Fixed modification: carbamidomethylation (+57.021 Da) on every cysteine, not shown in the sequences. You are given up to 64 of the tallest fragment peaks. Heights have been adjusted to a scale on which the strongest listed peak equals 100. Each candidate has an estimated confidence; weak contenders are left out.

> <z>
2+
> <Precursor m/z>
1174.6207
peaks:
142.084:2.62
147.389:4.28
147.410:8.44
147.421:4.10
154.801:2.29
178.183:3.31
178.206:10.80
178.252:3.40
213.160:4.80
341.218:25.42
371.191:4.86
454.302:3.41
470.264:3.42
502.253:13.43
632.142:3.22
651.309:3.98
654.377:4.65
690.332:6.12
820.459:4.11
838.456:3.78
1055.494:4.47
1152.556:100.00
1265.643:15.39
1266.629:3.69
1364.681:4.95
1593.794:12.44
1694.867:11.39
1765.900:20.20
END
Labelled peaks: 502.253 (y4); 690.332 (y6); 1055.494 (y9); 1152.556 (y10); 1265.643 (y11); 1593.794 (y14); 1694.867 (y15); 1765.900 (y16); 213.160 (b2); 341.218 (b3); 454.302 (b4); 654.377 (b6); 838.456 (b8-H2O); 371.191 (internal-QLE); 470.264 (internal-VQLE); 651.309 (internal-PHDIST)
Peptide matches:
* IVQLEATTQVIPHDISTPEEK (high)
Matched intensity: 81%
Protein match: Nesprin-1-like isoform X1 (LOC113497210, A0A7E5VVT2)
Taxon: Trichoplusia ni
Precursor neutral mass: 2347.227 Da
Stretches of unproven order: I1-V2, T8-V10, H13-I15, S16-T17, P18-K21

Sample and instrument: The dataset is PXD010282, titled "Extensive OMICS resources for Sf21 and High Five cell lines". The study covers Spodoptera frugiperda and Trichoplusia ni. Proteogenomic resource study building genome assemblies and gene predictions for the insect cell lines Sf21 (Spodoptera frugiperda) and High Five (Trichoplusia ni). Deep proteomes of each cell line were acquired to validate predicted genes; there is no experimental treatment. Recorded for this sample: strain: High Five; material: cells; extract: tryptic peptides, high pH reversed-phase prefractionated; method: MaxQuant Andromeda peak list, HCD FTMS. Protease used: trypsin. Fragments with a clear isotope pattern were recalculated as singly charged ions.